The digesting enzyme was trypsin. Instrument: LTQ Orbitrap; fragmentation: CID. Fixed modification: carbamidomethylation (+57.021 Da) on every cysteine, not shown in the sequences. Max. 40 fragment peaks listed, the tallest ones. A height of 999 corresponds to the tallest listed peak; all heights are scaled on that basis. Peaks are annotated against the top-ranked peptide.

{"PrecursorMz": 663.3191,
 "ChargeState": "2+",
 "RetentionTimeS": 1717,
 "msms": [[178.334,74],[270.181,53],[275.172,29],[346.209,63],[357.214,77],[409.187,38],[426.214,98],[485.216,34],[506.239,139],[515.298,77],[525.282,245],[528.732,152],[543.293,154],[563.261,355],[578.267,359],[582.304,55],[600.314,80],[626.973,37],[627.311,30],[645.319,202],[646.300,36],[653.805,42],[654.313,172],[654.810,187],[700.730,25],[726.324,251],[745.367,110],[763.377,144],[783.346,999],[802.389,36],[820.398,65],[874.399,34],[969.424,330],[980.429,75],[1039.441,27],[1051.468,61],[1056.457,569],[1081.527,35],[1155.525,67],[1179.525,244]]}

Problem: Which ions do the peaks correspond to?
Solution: b3+ 270.181 | y2+ 275.172 | y3+ 346.209 | b4+ 357.214 | y8++ 485.216 | y4+ 506.239 | a5+ 515.298 | b5-H2O+ 525.282 | y9++ 528.732 | b5+ 543.293 | y5+ 563.261 | y10++ 578.267 | b6-H2O+ 582.304 | b6+ 600.314 | parent-H2O++ 654.313 | parent-NH3++ 654.810 | y6+ 726.324 | b7-H2O+ 745.367 | b7+ 763.377 | y7+ 783.346 | b8-H2O+ 802.389 | b8+ 820.398 | y8+ 969.424 | b9+ 980.429 | b10+ 1051.468 | y9+ 1056.457 | y10+ 1155.525 | b11+ 1179.525

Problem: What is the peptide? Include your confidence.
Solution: GIVSWGYGCAQK (99%)

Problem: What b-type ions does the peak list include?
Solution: b3, b4, b5, b6, b7, b8, b9, b10 and b11.

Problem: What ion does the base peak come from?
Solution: Peak at m/z 783.346, assigned y7+: the last 7 residues (GYGCAQK), charge 1+.